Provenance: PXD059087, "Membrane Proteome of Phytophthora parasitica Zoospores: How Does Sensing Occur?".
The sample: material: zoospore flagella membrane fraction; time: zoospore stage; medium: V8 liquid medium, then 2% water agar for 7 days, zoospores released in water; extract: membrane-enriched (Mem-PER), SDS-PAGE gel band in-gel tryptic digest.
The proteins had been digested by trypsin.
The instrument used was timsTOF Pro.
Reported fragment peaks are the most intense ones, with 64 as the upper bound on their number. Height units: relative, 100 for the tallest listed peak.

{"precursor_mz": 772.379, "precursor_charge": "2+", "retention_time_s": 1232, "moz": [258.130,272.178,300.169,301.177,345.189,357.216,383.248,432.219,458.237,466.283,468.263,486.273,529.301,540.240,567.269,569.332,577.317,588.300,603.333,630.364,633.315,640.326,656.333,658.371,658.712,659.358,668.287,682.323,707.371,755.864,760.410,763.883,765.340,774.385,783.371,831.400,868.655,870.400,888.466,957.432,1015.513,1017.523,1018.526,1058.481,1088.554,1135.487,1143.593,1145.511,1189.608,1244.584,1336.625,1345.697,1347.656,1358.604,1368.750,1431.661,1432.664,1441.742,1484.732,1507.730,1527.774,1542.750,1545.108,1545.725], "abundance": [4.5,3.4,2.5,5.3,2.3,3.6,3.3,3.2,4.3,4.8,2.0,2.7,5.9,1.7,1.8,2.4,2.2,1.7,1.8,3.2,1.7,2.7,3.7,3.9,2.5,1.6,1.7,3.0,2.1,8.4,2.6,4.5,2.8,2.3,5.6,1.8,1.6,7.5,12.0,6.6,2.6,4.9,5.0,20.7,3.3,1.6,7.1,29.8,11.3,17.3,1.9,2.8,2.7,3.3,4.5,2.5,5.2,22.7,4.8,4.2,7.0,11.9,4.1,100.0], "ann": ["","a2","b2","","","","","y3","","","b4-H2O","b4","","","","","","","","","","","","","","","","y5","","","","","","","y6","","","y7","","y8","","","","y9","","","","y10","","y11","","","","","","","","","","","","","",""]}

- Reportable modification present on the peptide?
  No, there is none to report.

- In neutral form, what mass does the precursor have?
  Using (m/z − 1.00728) × 2, the mass is 1542.743 Da.

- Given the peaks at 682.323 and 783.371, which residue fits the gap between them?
  A difference of 101.048 is observed; it matches threonine (T), residue mass 101.048.

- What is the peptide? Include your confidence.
  1. LWVSTSSTSYQER [0.99]